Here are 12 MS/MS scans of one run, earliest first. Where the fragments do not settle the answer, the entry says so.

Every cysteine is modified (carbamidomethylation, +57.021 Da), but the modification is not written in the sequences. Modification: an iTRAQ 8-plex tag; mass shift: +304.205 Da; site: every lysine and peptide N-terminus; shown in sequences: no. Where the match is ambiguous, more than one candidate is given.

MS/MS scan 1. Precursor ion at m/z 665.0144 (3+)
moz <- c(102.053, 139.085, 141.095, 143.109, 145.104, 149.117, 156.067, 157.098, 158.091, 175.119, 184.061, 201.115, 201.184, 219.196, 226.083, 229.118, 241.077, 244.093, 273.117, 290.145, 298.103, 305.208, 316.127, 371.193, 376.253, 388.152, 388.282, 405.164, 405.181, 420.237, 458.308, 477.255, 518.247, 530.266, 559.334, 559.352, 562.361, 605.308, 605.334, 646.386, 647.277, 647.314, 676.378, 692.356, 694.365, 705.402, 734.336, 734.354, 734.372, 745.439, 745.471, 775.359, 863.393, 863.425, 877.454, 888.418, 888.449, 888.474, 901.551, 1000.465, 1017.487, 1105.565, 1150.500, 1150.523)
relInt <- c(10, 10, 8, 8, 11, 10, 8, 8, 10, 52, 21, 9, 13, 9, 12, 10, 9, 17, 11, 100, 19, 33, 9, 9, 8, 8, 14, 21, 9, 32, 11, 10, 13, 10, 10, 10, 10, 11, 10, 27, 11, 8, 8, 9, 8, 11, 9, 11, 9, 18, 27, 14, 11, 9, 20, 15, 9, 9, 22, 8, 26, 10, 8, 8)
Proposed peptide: NGQEEETGVVSTGLIR
Match confidence: good, 90%
Formula: C76[13C]7H141N24[15N]O31
Matched peaks: 175.119 is y1, 458.308 is y4, 559.352 is y5, 646.386 is y6, 745.471 is y7, 901.551 is y9, 158.091 is y1-NH3, 102.053 is Imm-E

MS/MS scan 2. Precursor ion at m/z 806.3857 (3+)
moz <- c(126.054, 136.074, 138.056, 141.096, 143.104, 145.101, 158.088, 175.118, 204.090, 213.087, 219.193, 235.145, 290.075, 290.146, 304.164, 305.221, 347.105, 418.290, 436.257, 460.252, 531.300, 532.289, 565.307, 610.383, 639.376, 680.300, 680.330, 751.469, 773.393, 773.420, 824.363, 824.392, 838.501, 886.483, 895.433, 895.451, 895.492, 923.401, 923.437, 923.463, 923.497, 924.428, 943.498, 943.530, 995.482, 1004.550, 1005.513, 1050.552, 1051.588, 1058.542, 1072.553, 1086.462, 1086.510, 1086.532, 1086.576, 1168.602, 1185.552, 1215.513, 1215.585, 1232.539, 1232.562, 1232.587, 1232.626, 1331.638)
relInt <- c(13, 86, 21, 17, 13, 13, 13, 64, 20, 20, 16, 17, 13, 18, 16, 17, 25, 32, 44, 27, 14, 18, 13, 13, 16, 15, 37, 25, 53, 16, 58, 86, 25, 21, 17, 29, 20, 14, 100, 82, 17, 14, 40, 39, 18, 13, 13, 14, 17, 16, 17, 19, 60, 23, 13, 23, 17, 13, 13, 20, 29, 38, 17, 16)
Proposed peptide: MEDSGVYVCEGINQAGIDR
Match confidence: firm, 99%
Formula: C93[13C]7H161N28[15N]O36S2
Matched peaks: 175.118 is y1, 290.146 is y2, 460.252 is y4, 773.393 is y7, 886.483 is y8, 943.498 is y9, 1072.553 is y10, 1232.562 is y11, 1331.638 is y12, 436.257 is b1, 680.330 is b3, 824.363 is b5, 923.437 is b6, 1086.510 is b7, 895.451 is a6, 347.105 is internal-CEG, 136.074 is Imm-Y

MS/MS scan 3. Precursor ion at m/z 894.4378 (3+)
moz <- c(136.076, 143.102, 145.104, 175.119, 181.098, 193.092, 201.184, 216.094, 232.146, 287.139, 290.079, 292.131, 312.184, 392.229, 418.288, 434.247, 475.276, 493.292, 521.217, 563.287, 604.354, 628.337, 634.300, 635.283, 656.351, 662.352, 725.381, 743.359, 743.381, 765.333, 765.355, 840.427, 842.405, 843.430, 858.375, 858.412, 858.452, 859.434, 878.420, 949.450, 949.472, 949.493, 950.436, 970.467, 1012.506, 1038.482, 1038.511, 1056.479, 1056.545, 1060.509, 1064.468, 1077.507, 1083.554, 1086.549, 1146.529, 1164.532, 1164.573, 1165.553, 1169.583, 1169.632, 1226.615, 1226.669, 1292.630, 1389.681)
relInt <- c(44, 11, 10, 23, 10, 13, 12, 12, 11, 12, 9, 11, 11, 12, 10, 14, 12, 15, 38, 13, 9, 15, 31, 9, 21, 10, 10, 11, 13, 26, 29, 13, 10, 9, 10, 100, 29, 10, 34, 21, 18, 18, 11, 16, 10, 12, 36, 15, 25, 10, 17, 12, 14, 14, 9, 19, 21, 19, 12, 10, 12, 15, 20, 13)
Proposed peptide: STYSDPTIGYQSQALMLCEGR
Match confidence: firm, 99%
Formula: C107[13C]7H181N30[15N]O39S2
Matched peaks: 175.119 is y1, 181.098 is y3²⁺, 521.217 is y4, 634.300 is y5, 765.333 is y6, 878.420 is y7, 949.450 is y8, 1077.507 is y9, 1164.532 is y10, 1292.630 is y11, 493.292 is b2, 656.351 is b3, 743.381 is b4, 858.412 is b5, 1169.583 is b8, 1226.615 is b9, 1389.681 is b10, 1060.509 is y9-NH3, 1146.529 is y10-H2O, 475.276 is b2-H2O, 725.381 is b4-H2O, 1038.511 is b7-H2O, 290.079 is internal-CE, 136.076 is Imm-Y

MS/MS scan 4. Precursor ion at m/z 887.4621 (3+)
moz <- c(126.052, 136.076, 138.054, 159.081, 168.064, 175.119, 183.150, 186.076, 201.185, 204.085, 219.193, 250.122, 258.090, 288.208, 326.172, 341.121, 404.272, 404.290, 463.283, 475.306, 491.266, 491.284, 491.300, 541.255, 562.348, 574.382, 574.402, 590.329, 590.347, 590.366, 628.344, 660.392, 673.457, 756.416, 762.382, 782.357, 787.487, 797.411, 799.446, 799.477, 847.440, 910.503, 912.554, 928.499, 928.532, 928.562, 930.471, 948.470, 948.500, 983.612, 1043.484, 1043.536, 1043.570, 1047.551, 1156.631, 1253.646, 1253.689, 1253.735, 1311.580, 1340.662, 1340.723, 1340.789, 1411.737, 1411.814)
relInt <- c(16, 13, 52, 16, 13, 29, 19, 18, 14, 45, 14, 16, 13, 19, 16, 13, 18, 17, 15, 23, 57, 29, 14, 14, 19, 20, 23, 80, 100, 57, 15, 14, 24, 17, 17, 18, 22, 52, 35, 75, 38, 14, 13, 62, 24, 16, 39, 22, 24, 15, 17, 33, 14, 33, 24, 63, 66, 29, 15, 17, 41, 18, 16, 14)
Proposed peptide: GEVPCTVTTASPLDEPTLAELR
Match confidence: firm, 99%
Formula: C107[13C]7H190N29[15N]O40S
Matched peaks: 175.119 is y1, 288.208 is y2, 799.477 is y7, 928.499 is y8, 1043.536 is y9, 1156.631 is y10, 1253.689 is y11, 1340.723 is y12, 1411.737 is y13, 491.284 is b2, 590.347 is b3, 847.440 is b5, 948.470 is b6, 1047.551 is b7, 910.503 is y8-H2O, 930.471 is b6-H2O, 463.283 is a2, 562.348 is a3, 326.172 is internal-EVP

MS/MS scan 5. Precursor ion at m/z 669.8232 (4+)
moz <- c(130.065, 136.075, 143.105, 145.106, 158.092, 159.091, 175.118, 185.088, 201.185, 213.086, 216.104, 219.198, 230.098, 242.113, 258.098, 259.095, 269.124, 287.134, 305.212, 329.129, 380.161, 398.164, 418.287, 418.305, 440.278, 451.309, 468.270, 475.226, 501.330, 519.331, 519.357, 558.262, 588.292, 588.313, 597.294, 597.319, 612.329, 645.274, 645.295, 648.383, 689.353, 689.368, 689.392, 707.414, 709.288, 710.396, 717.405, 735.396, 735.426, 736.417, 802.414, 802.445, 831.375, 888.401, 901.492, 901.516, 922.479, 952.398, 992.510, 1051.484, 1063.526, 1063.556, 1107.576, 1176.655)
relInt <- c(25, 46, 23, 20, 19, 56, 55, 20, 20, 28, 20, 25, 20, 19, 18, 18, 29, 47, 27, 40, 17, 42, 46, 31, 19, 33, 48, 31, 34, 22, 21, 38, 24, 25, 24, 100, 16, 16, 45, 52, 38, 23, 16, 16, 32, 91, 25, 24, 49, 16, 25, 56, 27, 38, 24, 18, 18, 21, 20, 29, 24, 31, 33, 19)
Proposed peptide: LTESPCALVASQYGWSGNM[Oxidation]ER
Match confidence: good, 90%
Formula: C107[13C]7H178N31[15N]O38S2
Matched peaks: 175.118 is y1, 709.288 is y6, 952.398 is y8, 418.305 is b1, 648.383 is b3, 735.426 is b4, 992.510 is b6, 1063.526 is b7, 158.092 is y1-NH3, 287.134 is y2-NH3, 558.262 is y5-CH4SO, 645.295 is y6-CH4SO, 831.375 is y7-CH4SO, 888.401 is y8-CH4SO, 501.330 is b2-H2O, 717.405 is b4-H2O, 329.129 is internal-PCA, 136.075 is Imm-Y, 159.091 is Imm-W, 305.212 is tag ion

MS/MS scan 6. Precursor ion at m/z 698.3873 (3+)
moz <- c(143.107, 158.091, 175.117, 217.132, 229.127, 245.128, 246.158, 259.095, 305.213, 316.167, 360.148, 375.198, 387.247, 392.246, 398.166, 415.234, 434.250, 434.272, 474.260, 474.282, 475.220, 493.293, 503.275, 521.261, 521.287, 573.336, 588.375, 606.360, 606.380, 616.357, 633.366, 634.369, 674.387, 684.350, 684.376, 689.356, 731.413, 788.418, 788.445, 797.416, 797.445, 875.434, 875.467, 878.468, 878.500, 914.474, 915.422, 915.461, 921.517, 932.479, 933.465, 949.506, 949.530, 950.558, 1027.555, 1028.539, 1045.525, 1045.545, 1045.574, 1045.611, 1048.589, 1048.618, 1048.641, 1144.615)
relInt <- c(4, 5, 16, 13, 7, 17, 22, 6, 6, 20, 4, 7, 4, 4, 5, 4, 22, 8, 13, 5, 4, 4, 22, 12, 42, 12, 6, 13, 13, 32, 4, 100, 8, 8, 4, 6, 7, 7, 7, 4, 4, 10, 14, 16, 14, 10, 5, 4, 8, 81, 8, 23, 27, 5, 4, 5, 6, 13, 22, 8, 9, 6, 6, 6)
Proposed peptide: ESIPFAVIGSNTVVEAR
Match confidence: firm, 99%
Formula: C86[13C]7H153N24[15N]O29
Matched peaks: 175.117 is y1, 246.158 is y2, 375.198 is y3, 474.260 is y4, 573.336 is y5, 674.387 is y6, 788.418 is y7, 875.467 is y8, 932.479 is y9, 1045.574 is y10, 1144.615 is y11, 434.250 is b1, 521.287 is b2, 634.369 is b3, 731.413 is b4, 878.500 is b5, 949.530 is b6, 1048.589 is b7, 158.091 is y1-NH3, 229.127 is y2-NH3, 914.474 is y9-H2O, 915.461 is y9-NH3, 1027.555 is y10-H2O, 1028.539 is y10-NH3, 503.275 is b2-H2O, 616.357 is b3-H2O, 493.293 is a2, 606.380 is a3, 217.132 is internal-PF-CO, 245.128 is internal-PF, 316.167 is internal-PFA, 360.148 is internal-GSNT, 415.234 is internal-PFAV, 305.213 is tag ion

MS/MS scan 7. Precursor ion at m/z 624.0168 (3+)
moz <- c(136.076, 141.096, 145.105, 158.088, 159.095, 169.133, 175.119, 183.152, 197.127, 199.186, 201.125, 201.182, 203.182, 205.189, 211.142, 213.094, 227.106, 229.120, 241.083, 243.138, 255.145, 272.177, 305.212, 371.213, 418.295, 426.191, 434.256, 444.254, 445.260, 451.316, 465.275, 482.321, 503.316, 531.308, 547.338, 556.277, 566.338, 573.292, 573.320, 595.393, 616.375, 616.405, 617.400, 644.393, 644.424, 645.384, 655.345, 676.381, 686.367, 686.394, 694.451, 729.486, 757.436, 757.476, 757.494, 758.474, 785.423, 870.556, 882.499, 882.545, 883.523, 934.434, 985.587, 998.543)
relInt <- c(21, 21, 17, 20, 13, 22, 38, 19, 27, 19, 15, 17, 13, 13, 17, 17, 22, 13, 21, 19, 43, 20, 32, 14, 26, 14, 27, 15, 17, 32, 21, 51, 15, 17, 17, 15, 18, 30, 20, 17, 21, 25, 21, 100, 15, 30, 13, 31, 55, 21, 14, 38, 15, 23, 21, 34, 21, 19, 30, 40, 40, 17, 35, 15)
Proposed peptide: LEEEELEVLPPLR
Match confidence: fair, 75%
Matched peaks: 175.119 is y1, 595.393 is y5, 694.451 is y6, 418.295 is b1, 547.338 is b2, 676.381 is b3, 465.275 is y4-NH3, 305.212 is tag ion

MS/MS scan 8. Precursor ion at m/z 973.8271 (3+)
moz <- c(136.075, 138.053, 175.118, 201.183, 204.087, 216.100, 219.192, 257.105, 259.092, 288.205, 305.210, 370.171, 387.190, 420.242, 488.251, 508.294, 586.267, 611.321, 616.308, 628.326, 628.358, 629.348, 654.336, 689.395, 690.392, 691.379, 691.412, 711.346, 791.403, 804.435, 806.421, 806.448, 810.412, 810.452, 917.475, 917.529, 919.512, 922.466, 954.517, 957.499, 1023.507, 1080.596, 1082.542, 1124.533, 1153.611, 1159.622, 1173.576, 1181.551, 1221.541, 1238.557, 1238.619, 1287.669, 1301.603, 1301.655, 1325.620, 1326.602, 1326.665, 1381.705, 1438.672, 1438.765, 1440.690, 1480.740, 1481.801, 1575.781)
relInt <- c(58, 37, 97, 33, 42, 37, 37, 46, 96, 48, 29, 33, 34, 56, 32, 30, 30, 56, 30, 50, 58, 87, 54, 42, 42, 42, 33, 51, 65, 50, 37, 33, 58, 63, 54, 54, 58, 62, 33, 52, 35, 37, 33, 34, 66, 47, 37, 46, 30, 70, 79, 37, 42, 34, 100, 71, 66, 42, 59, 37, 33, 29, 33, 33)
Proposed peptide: DYAGVFTDAGLAFQTNTNLQTPDR
Match confidence: good, 90%
Formula: C121[13C]7H195N34[15N]O43
Matched peaks: 175.118 is y1, 488.251 is y4, 616.308 is y5, 420.242 is b1, 654.336 is b3, 957.499 is b6, 1173.576 is b8, 1301.655 is b10, 370.171 is y3-NH3, 922.466 is y17-H2O²⁺, 1124.533 is y21-H2O²⁺, 136.075 is Imm-Y

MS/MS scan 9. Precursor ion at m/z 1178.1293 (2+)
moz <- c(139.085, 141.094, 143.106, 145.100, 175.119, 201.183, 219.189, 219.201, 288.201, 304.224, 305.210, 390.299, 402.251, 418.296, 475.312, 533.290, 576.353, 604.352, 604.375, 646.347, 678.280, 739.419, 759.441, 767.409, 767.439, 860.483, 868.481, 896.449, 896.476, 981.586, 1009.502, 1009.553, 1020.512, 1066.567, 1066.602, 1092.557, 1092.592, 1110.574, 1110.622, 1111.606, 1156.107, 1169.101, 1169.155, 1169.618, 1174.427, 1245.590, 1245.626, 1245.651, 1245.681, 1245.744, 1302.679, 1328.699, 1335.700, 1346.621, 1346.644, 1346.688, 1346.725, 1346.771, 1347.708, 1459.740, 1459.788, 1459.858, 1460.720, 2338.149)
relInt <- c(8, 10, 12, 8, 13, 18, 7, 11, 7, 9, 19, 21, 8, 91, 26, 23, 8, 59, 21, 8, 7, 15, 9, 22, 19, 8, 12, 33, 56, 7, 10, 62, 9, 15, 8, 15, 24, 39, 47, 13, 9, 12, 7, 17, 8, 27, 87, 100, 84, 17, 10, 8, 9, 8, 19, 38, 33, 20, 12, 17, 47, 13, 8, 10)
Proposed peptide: LGEYELTPQCTLIMNLR
Match confidence: firm, 99%
Formula: C96[13C]7H171N26[15N]O31S2
Matched peaks: 175.119 is y1, 288.201 is y2, 402.251 is y3, 533.290 is y4, 759.441 is y6, 1245.651 is y10, 1346.688 is y11, 1459.788 is y12, 418.296 is b1, 475.312 is b2, 604.352 is b3, 767.439 is b4, 896.476 is b5, 1009.553 is b6, 1335.700 is b9, 1328.699 is y11-H2O, 1092.592 is b7-H2O, 390.299 is a1, 1169.101 is parent-H2O²⁺, 1169.618 is parent-NH3²⁺, 305.210 is tag ion

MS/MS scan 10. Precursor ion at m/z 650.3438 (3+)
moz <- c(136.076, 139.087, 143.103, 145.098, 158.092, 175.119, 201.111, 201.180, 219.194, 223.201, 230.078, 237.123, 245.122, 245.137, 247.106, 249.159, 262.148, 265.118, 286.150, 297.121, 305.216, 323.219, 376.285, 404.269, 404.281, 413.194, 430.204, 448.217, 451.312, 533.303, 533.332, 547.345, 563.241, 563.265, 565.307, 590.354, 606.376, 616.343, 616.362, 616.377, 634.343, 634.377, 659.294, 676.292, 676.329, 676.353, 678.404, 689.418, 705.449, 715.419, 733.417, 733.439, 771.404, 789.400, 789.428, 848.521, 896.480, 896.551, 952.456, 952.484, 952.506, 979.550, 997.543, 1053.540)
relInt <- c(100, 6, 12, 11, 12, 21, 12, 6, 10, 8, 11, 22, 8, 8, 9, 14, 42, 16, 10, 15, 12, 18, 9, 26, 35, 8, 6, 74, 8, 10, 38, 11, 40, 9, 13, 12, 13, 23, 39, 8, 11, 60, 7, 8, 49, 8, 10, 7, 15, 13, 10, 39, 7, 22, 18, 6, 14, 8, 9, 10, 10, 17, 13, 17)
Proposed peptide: VETVYTYLLDGESR
Match confidence: firm, 99%
Formula: C80[13C]7H137N20[15N]O29
Matched peaks: 175.119 is y1, 262.148 is y2, 448.217 is y4, 563.241 is y5, 676.329 is y6, 789.400 is y7, 952.484 is y8, 1053.540 is y9, 404.281 is b1, 533.332 is b2, 634.377 is b3, 733.439 is b4, 997.543 is b6, 158.092 is y1-NH3, 245.122 is y2-NH3, 430.204 is y4-H2O, 659.294 is y6-NH3, 771.404 is y7-H2O, 616.362 is b3-H2O, 715.419 is b4-H2O, 979.550 is b6-H2O, 376.285 is a1, 606.376 is a3, 705.449 is a4, 237.123 is internal-YT-CO, 247.106 is internal-YT-H2O, 265.118 is internal-YT, 136.076 is Imm-Y, 305.216 is tag ion

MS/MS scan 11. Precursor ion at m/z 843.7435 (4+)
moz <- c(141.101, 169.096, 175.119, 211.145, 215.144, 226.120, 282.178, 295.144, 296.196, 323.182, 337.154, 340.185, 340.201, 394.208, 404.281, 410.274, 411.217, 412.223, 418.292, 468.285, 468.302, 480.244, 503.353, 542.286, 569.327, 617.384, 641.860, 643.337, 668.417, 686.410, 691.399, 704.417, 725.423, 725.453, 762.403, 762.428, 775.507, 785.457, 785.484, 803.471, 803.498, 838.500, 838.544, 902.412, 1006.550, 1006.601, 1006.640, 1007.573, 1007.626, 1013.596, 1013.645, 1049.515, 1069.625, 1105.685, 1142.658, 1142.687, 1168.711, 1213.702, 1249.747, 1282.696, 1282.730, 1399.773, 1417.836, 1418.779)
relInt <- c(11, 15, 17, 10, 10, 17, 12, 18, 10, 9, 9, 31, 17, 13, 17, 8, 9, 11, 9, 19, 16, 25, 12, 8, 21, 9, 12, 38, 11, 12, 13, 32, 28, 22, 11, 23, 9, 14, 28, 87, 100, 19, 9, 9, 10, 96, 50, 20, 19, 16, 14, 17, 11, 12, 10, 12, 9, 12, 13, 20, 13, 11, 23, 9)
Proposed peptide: VVGGSVPLEASVLVTIEPAGSVPALGVTPPVR
Match confidence: firm, 99%
Formula: C146[13C]7H259N38[15N]O45
Matched peaks: 175.119 is y1, 468.285 is y4, 668.417 is y6, 725.423 is y7, 838.500 is y8, 1006.601 is y10, 1105.685 is y11, 1249.747 is y13, 1417.836 is y15, 404.281 is b1, 503.353 is b2, 617.384 is b4, 704.417 is b5, 803.498 is b6, 1013.645 is b8, 1142.658 is b9, 1213.702 is b10, 686.410 is b5-H2O, 785.484 is b6-H2O, 1282.730 is b11-H2O, 141.101 is internal-PA-CO, 169.096 is internal-PA, 211.145 is internal-PL, 226.120 is internal-PAG, 340.185 is internal-PLE

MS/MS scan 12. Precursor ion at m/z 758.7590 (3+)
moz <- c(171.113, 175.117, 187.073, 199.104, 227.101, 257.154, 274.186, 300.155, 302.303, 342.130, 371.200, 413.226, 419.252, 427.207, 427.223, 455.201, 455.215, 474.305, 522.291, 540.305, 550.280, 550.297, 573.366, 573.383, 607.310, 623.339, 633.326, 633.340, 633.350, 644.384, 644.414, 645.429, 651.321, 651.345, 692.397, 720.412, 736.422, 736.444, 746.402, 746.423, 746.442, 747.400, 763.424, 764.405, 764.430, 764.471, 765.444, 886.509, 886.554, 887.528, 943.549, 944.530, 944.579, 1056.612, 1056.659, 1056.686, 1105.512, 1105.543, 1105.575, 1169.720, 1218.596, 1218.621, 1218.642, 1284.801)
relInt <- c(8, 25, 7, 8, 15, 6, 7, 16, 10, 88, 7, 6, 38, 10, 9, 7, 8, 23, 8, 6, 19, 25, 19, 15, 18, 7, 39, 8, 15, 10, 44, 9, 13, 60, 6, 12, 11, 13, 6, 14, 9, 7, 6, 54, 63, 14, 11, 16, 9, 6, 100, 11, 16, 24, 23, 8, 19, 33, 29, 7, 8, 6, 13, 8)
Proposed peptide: NMTIPEDILGEIAVSIVR
Match confidence: firm, 99%
Formula: C93[13C]7H172N25[15N]O31S
Matched peaks: 175.117 is y1, 274.186 is y2, 474.305 is y4, 573.366 is y5, 644.414 is y6, 943.549 is y9, 1056.659 is y10, 1169.720 is y11, 419.252 is b1, 550.297 is b2, 651.345 is b3, 764.430 is b4, 1105.543 is b7, 1218.642 is b8, 633.326 is b3-H2O, 746.423 is b4-H2O, 747.400 is b4-NH3, 522.291 is a2, 623.339 is a3, 171.113 is internal-LG, 187.073 is internal-GE, 227.101 is internal-PE, 300.155 is internal-LGE, 342.130 is internal-PED, 455.215 is internal-IPED

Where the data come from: Species: Felis catus. The digest was prepared with trypsin. The mass spectrometer used for acquisition was TripleTOF 5600.